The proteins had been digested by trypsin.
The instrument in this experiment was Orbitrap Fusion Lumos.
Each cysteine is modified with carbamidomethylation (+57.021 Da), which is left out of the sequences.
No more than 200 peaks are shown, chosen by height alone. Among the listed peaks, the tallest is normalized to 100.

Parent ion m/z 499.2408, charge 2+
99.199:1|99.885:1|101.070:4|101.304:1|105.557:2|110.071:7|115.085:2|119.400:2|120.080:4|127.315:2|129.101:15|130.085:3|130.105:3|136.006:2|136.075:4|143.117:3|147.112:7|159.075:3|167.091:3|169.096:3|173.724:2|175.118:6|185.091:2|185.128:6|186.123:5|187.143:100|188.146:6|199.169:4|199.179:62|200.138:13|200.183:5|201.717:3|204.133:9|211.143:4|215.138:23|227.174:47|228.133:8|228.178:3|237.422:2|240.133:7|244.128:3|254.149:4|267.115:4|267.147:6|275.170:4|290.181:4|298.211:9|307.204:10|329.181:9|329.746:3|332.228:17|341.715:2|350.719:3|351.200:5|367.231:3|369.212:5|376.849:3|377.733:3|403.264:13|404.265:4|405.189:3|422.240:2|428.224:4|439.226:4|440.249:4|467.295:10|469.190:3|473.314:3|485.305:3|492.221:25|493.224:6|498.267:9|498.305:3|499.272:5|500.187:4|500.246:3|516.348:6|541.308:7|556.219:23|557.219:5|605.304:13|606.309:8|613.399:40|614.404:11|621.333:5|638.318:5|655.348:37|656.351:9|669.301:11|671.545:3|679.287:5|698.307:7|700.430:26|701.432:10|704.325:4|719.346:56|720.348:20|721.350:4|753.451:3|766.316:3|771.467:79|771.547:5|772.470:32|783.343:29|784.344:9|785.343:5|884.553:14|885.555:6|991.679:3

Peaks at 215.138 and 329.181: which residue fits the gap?
The separation is 114.043, consistent with asparagine (N) at residue mass 114.043.

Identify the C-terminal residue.
Arginine (R)

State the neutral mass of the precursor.
Result 996.467 Da; calc: (m/z − 1.00728) × 2.

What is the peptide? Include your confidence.
TLNISM(+15.99)M(+15.99)R - 99%

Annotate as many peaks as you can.
187.143: a2+, 719.346: y6-CH4SO+, 783.343: y6+, 492.221: y4-CH4SO+, 556.219: y4+, 215.138: b2+, 720.348: y6-CH4SO+ 13C, 605.304: y5-CH4SO+, 669.301: y5+, 784.344: y6+ 13C, 329.181: b3+, 606.309: y5-CH4SO+ 13C, 175.118: y1+, 188.146: a2+ 13C, 493.224: y4-CH4SO+ 13C, 785.343: y6+ 13C2, 557.219: y4+ 13C, 721.350: y6-CH4SO+ 13C2, 405.189: y3-CH4SO+, 766.316: y6-NH3+, 469.190: y3+

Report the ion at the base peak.
Identity of m/z 187.143: a2+ - the first 2 residues (TL), charge 1+, minus CO.

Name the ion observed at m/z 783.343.
What appears at m/z 783.343 is y6+, namely the last 6 residues (NISMMR), charge 1+.